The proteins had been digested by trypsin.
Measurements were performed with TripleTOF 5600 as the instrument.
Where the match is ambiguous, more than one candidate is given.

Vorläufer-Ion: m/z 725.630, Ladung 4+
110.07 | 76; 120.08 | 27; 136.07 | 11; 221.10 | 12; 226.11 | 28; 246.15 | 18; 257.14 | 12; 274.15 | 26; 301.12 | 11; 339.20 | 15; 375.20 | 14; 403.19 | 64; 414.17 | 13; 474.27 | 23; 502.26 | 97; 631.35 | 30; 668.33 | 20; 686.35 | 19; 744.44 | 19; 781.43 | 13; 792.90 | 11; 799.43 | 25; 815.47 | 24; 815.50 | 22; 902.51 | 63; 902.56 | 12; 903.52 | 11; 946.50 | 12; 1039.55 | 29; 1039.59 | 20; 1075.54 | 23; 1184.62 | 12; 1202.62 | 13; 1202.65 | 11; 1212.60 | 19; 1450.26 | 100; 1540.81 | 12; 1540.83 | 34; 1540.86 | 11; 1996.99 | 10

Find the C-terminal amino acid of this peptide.
R, that is, arginine.

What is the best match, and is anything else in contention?
(itraq4)-EEVPSLFEHFPQIYHSALSQQLR
Confidence: near certain

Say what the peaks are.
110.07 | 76 ?; 120.08 | 27 ?; 136.07 | 11 ?; 221.10 | 12 ?; 226.11 | 28 ?; 246.15 | 18 ?; 257.14 | 12 ?; 274.15 | 26 ?; 301.12 | 11 ?; 339.20 | 15 internal PQI; 375.20 | 14 a2; 403.19 | 64 b2; 414.17 | 13 internal FEH; 474.27 | 23 a3; 502.26 | 97 b3; 631.35 | 30 y5; 668.33 | 20 b5-H2O; 686.35 | 19 b5; 744.44 | 19 y6; 781.43 | 13 b6-H2O; 792.90 | 11 b12++; 799.43 | 25 b6; 815.47 | 24 y7; 815.50 | 22 ?; 902.51 | 63 y8; 902.56 | 12 ?; 903.52 | 11 ?; 946.50 | 12 b7; 1039.55 | 29 y9; 1039.59 | 20 ?; 1075.54 | 23 b8; 1184.62 | 12 y10-H2O; 1202.62 | 13 y10; 1202.65 | 11 ?; 1212.60 | 19 b9; 1450.26 | 100 ?; 1540.81 | 12 ?; 1540.83 | 34 y13; 1540.86 | 11 ?; 1996.99 | 10 ?